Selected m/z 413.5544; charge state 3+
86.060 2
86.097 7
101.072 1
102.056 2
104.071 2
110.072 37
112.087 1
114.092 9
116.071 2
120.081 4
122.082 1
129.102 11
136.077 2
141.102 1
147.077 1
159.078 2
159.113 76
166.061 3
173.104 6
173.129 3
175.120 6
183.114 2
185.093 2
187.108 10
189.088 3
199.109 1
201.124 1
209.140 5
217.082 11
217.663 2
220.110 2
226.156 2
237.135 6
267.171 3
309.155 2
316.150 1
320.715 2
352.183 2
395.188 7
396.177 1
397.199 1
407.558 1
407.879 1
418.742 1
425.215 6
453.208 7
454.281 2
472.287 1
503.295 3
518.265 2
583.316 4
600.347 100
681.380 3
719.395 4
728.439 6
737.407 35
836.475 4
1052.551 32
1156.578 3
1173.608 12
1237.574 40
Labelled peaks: 147.077 y(1), 503.295 y(4), 600.347 y(5), 737.407 y(6), 836.475 y(7), 418.742 y(7)^2, 1052.551 y(9), 187.108 b(2), 583.316 y(5)-17, 719.395 y(6)-18, 518.265 y(9)-17^2, 159.113 a(2), 407.879 precursor-17^3, 185.093 internal PS, 189.088 internal SE-28, 209.140 internal VH-28, 217.082 internal SE, 237.135 internal VH, 316.150 internal VSE, 453.208 internal SEVH, 454.281 internal PSRL, 86.097 immonium L/I, 101.072 immonium Q, 102.056 immonium E, 110.072 immonium H, 112.087 immonium R-17
Peptide matches:
* SVSEVHPSRLQ (confidence 0.98)
Mods: none; Molecular formula: C52H87N17O18; Theoretical neutral mass: 1237.6415 Da; Precursor error: -0.1 ppm; Matched intensity: 70%; Backbone bonds with an ion: 6 of 10; Protein: Signal transducer and activator of transcription 1-alpha/beta (STAT1, P42224); Neutral mass: 1237.641 Da; Order not shown by the fragments: S1-V2, S3-E4, S8-L10

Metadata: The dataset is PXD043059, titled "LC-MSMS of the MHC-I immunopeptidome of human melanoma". Taxonomy: Homo sapiens. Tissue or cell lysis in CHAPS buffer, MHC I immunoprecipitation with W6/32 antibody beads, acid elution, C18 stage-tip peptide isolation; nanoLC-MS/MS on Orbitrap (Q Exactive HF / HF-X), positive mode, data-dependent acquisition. Sample details: extract: MHC class I immunoprecipitated peptides. No protease was added before measurement.